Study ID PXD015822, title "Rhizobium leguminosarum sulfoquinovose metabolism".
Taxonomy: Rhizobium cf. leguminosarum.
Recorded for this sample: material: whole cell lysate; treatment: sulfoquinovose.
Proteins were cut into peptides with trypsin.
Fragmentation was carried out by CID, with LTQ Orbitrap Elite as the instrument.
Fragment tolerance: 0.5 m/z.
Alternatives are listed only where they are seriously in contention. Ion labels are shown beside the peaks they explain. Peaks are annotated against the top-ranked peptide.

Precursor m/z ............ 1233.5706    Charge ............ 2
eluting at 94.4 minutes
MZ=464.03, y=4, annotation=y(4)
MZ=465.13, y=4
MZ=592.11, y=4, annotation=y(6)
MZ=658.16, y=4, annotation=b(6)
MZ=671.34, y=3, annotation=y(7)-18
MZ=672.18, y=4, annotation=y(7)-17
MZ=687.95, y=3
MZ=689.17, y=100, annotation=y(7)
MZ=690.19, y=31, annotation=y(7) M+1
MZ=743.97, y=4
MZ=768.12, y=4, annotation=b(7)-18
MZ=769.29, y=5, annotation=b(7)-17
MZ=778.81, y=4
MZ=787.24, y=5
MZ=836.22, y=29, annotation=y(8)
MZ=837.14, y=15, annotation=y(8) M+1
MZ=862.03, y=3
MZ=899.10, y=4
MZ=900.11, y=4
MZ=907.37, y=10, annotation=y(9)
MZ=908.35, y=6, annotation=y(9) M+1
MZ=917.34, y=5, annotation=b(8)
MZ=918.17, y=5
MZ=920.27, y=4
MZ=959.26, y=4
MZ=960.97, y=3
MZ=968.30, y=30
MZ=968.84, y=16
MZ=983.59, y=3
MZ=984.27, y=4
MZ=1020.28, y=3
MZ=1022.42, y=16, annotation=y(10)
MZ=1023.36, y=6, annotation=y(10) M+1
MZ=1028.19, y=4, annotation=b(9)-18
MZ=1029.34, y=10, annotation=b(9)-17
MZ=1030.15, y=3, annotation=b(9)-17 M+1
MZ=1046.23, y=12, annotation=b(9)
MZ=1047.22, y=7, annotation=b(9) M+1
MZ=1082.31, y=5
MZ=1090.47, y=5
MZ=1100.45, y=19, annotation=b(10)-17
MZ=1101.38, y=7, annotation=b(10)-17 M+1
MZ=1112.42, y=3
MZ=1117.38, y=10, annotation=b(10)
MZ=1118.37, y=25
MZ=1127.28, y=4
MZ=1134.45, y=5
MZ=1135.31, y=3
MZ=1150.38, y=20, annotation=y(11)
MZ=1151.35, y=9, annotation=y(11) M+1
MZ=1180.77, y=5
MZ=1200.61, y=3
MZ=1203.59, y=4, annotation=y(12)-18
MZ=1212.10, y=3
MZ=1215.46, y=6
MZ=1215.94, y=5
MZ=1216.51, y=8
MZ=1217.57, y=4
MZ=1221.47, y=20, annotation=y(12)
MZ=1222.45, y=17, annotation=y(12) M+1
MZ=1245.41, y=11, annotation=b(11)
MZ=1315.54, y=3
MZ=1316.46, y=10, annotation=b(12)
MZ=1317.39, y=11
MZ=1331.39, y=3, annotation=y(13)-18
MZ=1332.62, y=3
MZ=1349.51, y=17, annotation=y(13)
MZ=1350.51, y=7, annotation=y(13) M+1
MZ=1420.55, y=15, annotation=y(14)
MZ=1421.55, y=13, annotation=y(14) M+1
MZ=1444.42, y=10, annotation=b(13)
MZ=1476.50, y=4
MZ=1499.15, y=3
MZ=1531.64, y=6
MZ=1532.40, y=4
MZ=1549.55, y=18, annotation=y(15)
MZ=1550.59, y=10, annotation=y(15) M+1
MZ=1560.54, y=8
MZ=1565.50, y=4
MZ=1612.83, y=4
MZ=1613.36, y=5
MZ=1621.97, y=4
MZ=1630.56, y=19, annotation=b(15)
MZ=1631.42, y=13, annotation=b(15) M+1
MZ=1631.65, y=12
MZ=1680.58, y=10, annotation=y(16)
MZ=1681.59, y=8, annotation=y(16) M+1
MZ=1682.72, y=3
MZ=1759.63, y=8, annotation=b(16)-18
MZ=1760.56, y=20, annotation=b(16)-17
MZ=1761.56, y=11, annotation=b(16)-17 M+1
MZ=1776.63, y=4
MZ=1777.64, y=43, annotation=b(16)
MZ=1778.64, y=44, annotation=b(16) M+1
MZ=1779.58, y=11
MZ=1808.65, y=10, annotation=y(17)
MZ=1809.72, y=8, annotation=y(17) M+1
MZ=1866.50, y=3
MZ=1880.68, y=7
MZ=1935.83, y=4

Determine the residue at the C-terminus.
Arginine, written R.

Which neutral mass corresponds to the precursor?
2465.127 Da [(m/z − 1.00728) × 2].

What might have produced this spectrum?
TDEQLAQMEAQAQDAFPGAFAAR
Match probability: 99%

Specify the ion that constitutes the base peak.
The peak at m/z 689.17 is the ion y(7), which here means the last 7 residues (PGAFAAR), charge 1+.

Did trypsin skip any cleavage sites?
Zero missed sites.